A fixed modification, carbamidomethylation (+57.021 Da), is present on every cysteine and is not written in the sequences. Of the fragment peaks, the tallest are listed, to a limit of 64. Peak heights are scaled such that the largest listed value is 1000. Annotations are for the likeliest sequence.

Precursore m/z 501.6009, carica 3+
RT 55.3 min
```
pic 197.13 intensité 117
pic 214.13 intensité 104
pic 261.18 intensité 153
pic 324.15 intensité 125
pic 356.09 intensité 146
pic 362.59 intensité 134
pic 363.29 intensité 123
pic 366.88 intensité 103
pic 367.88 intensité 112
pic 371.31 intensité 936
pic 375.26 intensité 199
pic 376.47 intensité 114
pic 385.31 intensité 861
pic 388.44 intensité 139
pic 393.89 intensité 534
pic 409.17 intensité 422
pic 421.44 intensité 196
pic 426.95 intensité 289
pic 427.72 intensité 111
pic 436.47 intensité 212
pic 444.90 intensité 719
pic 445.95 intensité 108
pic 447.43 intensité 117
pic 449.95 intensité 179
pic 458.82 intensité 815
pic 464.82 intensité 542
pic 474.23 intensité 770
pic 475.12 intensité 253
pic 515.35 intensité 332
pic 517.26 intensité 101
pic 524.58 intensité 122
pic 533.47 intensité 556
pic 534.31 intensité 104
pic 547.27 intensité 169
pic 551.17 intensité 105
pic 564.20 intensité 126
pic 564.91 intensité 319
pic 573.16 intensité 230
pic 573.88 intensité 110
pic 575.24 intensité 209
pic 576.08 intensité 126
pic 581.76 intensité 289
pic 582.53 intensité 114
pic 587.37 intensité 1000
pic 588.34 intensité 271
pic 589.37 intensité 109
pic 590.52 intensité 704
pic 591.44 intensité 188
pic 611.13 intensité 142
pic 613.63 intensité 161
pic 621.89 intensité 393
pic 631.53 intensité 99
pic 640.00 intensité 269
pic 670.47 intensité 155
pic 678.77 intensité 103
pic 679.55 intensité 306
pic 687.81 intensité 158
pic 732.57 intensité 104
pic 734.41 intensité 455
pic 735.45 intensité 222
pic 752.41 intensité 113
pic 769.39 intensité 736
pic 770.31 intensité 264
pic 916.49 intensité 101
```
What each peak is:
197.13	a_2
261.18	y_2
324.15	b_3
367.88	y_6++
375.26	y_3
385.31	b_7++
393.89	y_10+++
436.47	y_7++
458.82	b_8++
464.82	y_8++ or y_12+++
474.23	y_4
475.12	y_4 isotope
515.35	b_9++
533.47	y_9++
564.91	b_10++
575.24	b_5
587.37	y_5
588.34	y_5 isotope
590.52	y_10++
621.89	b_11++
640.00	y_11++
678.77	b_12++
734.41	y_6
735.45	y_6 isotope
769.39	b_7
770.31	b_7 isotope
916.49	b_8
Proposed sequence: [-17.0265]-QLVNHGHFLVNNK (99%)
Elemental formula: C68H103N21O18
Calculated mass: 1501.7790 Da
Share of listed intensity explained: 60%
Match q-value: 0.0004
From protein: Small ribosomal subunit protein uS4 (rpsD, Q5ZZW4)
Species: Mesomycoplasma hyopneumoniae

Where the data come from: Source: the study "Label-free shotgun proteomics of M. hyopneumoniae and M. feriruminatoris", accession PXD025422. Species in the dataset: Mesomycoplasma hyopneumoniae 232 and Mycoplasma feriruminatoris. Conditions of this sample: strain: 232; material: cells; medium: Hayflick medium without glucose with 0.5% sodium pyruvate; time: 48 h growth. Proteolysis was carried out with trypsin. Data were collected with CID fragmentation on LTQ Orbitrap Velos. Fragments were measured at unit resolution, so match them within 0.5 m/z.